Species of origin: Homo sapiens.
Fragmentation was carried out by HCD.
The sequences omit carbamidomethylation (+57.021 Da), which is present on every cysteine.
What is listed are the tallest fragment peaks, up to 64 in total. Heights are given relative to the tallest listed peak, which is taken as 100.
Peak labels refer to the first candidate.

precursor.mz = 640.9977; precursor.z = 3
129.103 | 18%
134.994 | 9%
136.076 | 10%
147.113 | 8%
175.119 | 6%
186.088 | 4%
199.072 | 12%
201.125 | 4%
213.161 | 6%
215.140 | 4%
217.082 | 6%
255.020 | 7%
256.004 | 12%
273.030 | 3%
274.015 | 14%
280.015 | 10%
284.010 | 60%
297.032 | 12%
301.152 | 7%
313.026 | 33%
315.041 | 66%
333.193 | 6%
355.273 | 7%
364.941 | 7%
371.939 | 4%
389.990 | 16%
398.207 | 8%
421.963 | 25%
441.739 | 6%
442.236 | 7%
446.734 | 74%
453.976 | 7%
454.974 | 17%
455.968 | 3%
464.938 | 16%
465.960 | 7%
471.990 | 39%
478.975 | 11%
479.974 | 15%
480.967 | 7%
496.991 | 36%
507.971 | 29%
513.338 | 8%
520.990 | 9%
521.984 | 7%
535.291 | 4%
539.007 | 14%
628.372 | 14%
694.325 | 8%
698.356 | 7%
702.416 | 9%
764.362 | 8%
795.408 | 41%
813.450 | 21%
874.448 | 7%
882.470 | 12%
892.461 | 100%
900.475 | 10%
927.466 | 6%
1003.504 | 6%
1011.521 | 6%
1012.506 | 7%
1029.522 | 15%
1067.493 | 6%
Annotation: y7 at 892.461, y7 2+ at 446.734, y6 at 795.408, b8 at 813.450, y1-H2O at 129.103, b10 at 1029.522, b6 at 628.372, b9-H2O at 882.470, b9 at 900.475, immonium Y at 136.076, y6 2+ at 398.207, b5 at 513.338, y1 at 147.113, y5 at 698.356, b10-NH3 at 1012.506, b9-NH3 2+ at 442.236, b3 at 355.273, y7-H2O at 874.448, y2 at 333.193, b9-H2O 2+ at 441.739, y8-H2O at 1003.504, b10-H2O at 1011.521, y4 at 535.291
Interpretation: KLLSADGQSEPPYTTWK
Est. probability: 99%
Molecular formula: C87H133N21O28 | Theoretical neutral mass: 1919.9629 Da | Matched intensity: 41% | Bonds covered: 11 of 16 | Source protein: Nocturnin (NOCT, Q9UK39) | Position in protein: 349-365 | Species: Homo sapiens